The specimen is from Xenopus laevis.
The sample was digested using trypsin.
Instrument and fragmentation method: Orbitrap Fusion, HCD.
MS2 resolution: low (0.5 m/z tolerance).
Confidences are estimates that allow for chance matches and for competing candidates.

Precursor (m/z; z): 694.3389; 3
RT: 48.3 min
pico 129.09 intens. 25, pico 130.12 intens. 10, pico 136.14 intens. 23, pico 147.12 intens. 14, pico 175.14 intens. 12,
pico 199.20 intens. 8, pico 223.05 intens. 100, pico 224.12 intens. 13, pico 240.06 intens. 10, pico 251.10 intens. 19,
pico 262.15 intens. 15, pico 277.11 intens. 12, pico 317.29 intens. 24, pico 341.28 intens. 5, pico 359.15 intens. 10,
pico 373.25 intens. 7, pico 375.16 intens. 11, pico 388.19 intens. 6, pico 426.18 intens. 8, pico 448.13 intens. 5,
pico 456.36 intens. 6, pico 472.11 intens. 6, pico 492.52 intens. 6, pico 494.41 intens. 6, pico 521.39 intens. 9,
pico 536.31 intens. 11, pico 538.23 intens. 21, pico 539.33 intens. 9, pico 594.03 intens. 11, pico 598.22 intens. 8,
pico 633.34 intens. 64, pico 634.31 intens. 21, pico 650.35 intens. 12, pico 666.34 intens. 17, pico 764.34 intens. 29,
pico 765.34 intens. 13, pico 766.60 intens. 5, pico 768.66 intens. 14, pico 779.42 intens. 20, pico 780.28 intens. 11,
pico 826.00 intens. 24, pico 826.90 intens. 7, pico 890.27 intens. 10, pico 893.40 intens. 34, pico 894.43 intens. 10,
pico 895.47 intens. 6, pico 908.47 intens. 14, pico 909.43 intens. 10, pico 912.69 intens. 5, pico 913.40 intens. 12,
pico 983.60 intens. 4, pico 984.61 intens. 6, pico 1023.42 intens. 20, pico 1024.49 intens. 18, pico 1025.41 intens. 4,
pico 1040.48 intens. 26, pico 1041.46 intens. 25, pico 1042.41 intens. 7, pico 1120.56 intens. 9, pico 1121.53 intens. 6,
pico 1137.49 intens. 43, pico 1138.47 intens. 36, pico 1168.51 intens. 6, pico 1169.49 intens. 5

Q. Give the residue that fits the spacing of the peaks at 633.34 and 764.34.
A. Here the gap is 131.00, a match for methionine (M) with its residue mass of 131.04.

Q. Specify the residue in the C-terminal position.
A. R, that is, arginine.

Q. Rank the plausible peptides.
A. EKDKDPEAQFEMPYVVR
Certainty: 99%
Runners-up: none in contention

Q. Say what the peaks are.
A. y5 at 633.34 | y7 at 893.40 | y6 at 764.34 | y8 at 1040.48 | y5^2 at 317.29 | Imm-Y at 136.14 | y5 13C at 634.31 | b9-18 or y8-17 at 1023.42 | b4^2 at 251.10 | y6 13C at 765.34 | y1 at 175.14 | b11-18^2 at 650.35 | b8 at 913.40 | y4 at 536.31 | b2-18 at 240.06 | y7 13C at 894.43 | b9^2 at 521.39 | b5-18 at 598.22 | y3 at 373.25 | y9 at 1168.51 | b8-18^2 at 448.13 | y9 13C at 1169.49 | y15^2 at 912.69

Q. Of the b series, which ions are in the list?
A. b4, b8 and b9.

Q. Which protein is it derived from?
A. Protein arginine N-methyltransferase 5 (prmt5.L, Q2VPH9), residues 485 to 501; the same sequence is also encoded elsewhere (other genes: 1).

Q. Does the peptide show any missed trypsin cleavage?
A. n = 2; after K2 and K4.

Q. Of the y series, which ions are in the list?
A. y1, y3, y4, y5, y6, y7, y8, y9 and y15.